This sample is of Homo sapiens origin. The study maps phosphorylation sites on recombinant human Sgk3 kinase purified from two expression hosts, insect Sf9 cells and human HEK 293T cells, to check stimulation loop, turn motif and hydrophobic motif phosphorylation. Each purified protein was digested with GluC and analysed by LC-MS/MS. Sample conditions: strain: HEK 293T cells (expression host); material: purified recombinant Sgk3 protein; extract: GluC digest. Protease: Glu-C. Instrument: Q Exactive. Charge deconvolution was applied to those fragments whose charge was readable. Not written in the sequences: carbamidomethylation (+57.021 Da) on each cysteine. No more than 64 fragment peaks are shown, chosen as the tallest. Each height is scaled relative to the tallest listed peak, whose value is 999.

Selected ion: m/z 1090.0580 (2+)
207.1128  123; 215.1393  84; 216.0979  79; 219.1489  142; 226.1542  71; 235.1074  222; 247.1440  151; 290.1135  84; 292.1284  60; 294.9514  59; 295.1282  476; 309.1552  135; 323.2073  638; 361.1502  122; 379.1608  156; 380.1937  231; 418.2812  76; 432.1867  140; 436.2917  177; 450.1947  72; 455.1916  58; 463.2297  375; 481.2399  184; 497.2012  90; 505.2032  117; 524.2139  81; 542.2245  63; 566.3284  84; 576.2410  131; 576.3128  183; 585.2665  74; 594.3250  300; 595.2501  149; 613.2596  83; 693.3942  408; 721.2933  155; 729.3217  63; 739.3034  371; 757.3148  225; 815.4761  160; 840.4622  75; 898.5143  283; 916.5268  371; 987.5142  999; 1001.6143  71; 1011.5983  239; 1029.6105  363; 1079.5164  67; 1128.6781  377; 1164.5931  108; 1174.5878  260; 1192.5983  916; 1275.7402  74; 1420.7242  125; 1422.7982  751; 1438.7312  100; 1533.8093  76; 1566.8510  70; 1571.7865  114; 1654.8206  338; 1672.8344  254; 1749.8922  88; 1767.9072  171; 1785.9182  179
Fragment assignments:
m/z 987.51: y9
m/z 1192.60: b12
m/z 1422.80: y13
m/z 323.21: int. PPK
m/z 295.13: y2
m/z 739.30: b8-H2O
m/z 1654.82: b17-H2O
m/z 594.33: int. PPNATL
m/z 1174.59: b12-H2O
m/z 1672.83: b17
m/z 380.19: int. PPNA
m/z 757.31: b8
m/z 235.11: b2
m/z 481.24: int. PPNAT
m/z 1785.92: b18
m/z 436.29: int. PPKI
m/z 1767.91: b18-H2O
m/z 379.16: int. AYGS
m/z 247.14: int. VF
m/z 595.25: b6-H2O
m/z 219.15: int. VF-CO
m/z 309.16: int. PPN
m/z 207.11: a2
m/z 1571.79: b16
m/z 215.14: int. TL
m/z 613.26: b6
m/z 524.21: b5-H2O
m/z 216.10: int. GSA
m/z 585.27: a6
m/z 226.15: int. PK
m/z 1566.85: y15
m/z 1079.52: b11
m/z 542.22: b5
m/z 729.32: a8
m/z 292.13: int. AYG
m/z 455.19: b4
Rank 1: YAYGSAGSPPKIPPNATLVFE
Conf.: confident, 99%
Alternative assignments: none found
Elemental formula: C102H151N23O30
Theoretical neutral mass: 2178.0997 Da
Error: +0.8 ppm
Matched intensity: 65%
Bond coverage: 11 of 20
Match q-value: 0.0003
Source protein: Peptidyl-prolyl cis-trans isomerase FKBP4 (FKBP4, Q02790)
Position in protein: 111-131
Organism: Homo sapiens
Precursor neutral mass: 2178.101 Da